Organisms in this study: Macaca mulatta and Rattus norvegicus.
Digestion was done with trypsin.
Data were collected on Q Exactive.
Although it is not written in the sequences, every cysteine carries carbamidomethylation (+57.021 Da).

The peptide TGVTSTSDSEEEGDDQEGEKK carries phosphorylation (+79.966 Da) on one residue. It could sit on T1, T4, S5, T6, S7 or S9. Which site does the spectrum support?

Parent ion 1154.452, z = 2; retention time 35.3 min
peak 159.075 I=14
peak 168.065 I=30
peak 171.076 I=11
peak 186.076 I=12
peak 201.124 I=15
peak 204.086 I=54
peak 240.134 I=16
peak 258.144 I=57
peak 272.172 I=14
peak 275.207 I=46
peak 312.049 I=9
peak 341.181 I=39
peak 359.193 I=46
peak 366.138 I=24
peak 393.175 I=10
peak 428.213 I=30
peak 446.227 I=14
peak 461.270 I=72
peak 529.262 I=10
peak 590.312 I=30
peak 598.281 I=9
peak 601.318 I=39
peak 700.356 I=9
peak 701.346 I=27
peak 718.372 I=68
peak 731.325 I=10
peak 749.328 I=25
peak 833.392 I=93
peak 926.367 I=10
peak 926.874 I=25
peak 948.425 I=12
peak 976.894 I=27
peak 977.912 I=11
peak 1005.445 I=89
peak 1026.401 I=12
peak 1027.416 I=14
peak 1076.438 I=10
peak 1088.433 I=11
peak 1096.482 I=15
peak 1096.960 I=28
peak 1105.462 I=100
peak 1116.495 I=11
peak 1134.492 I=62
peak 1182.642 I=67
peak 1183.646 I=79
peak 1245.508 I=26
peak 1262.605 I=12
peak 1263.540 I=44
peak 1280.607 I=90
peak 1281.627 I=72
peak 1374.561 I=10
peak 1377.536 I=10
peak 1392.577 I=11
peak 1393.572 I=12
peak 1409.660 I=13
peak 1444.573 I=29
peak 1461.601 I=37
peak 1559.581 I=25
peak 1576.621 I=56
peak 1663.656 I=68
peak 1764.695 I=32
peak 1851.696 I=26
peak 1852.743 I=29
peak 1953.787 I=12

The ions b8 at 749.328 and y13 at 1559.581 fit S9 and not S7. The modification must be on S9, not on T6, to fit b8 at 749.328 and y13 at 1559.581. b5 at 446.227, b8 at 749.328 and y13 at 1559.581: consistent with S9, not with S5. The peptide is TGVTSTSDS[Phospho]EEEGDDQEGEKK; the site is S9.

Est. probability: 0.99
Marked peaks: 159.075 is b2, 201.124 is internal VT, 240.134 is b3-H2O, 258.144 is b3, 275.207 is y2, 341.181 is b4-H2O, 359.193 is b4, 428.213 is b5-H2O, 446.227 is b5, 461.270 is y4, 529.262 is b6-H2O, 590.312 is y5, 700.356 is y6-H2O, 701.346 is y6-NH3, 718.372 is y6, 731.325 is b8-H2O, 749.328 is b8, 833.392 is y7, 926.367 is y17-H3PO4 2+, 948.425 is y8, 976.894 is y18-H3PO4 2+, 1005.445 is y9, 1076.438 is b11-H3PO4, 1105.462 is p-H3PO4 2+, 1116.495 is y10-H2O, 1134.492 is y10, 1245.508 is y11-H2O, 1263.540 is y11, 1374.561 is y12-H2O, 1377.536 is b14-H3PO4, 1392.577 is y12, 1393.572 is y12 13C, 1461.601 is y13-H3PO4, 1559.581 is y13, 1576.621 is y14-H3PO4, 1663.656 is y15-H3PO4, 1764.695 is y16-H3PO4